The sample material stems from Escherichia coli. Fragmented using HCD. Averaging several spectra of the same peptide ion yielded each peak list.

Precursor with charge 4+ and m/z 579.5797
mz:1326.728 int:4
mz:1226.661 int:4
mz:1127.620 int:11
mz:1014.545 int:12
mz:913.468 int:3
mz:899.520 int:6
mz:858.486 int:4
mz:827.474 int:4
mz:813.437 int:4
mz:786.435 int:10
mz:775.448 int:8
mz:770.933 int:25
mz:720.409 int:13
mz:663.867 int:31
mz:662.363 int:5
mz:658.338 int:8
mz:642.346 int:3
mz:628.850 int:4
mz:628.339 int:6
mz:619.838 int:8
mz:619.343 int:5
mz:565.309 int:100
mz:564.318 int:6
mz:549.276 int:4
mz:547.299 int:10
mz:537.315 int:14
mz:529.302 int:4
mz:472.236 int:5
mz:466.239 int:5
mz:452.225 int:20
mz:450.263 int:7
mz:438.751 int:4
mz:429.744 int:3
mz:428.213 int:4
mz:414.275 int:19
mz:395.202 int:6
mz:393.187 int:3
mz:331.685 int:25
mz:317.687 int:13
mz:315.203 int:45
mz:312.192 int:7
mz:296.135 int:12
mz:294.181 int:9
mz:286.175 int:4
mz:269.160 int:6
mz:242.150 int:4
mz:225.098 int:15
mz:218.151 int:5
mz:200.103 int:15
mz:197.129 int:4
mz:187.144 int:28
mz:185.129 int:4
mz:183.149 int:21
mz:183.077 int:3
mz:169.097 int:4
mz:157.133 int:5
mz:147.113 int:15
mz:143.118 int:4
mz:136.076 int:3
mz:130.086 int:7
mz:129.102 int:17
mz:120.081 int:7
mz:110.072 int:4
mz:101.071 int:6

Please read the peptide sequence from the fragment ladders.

Precursor m/z = 579.5797, charge = 4+, neutral mass = 2314.290 Da.

Start at 19.018 (water plus a proton) and follow the y series from the C-terminus:
y1 147.113: +128.095 = K
y2 218.151: +71.038 = A
y3 315.203: +97.052 = P
y4 414.275: +99.072 = V
y5 529.302: +115.027 = D
y6 658.338: +129.036 = E
y7 786.435: +128.097 = K
y8 899.520: +113.085 = L/I
y9 1014.545: +115.025 = D
y10 1127.620: +113.075 = L/I
y12 1326.728: +199.108 = perhaps A + Q (order unknown)
End of the y ladder to MH+: 988.57 = a gap of unknown composition

Beginning at a proton (1.007), read the b ions from the N-terminus:
b2 225.098: +224.091 = perhaps H + S (order unknown)
b3 296.135: +71.037 = A
b4 395.202: +99.067 = V
b5 452.225: +57.023 = G
b6 565.309: +113.084 = L/I
b7 662.363: +97.054 = P
b8 775.448: +113.085 = L/I

Joining the ladders at b 775.448 and y 1326.728: 214.13 = perhaps L/I + T (order unknown)

That gives <224.091>AVGLPL<214.13><199.108>LDLKEDVPAK; these steps do not settle the rest. Each L may be isoleucine.

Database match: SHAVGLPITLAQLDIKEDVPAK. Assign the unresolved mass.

The gap of 224.091 is SH, calculated 224.091.
The gap of 214.13 is TL, calculated 214.132.
The gap of 199.108 is AQ, calculated 199.096.
The whole peptide comes to 2314.290 Da, against 2314.290 measured.

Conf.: confident
Fragment ions:
mz,ion
147.113,y1 +K
218.151,y2 +A
315.203,y3 +P
414.275,y4 +V
529.302,y5 +D
658.338,y6 +E
786.435,y7 +K
899.520,y8 +I
450.263,y8^2
1014.545,y9 +D
1127.620,y10 +L
564.318,y10^2
1326.728,y12 +AQ
663.867,y12^2
720.409,y13^2 +L
770.933,y14^2 +T
827.474,y15^2 +I
225.098,b2 +SH
296.135,b3 +A
395.202,b4 +V
452.225,b5 +G
565.309,b6 +L
662.363,b7 +P
331.685,b7^2
775.448,b8 +I
438.751,b9^2 +T
129.102,y1-H2O
130.086,y1-NH3
619.343,y11-H2O^2
619.838,y11-NH3^2
547.299,b6-H2O
858.486,b9-H2O
429.744,b9-H2O^2
537.315,a6
157.133,int. LA-CO
169.097,int. PA
185.129,int. LA
197.129,int. VP
200.103,int. AQ
242.150,int. QL
286.175,int. TLA
294.181,int. PIT-H2O
312.192,int. PIT
428.213,int. AQLD
472.236,int. KEDV
101.071,imm Q
110.072,imm H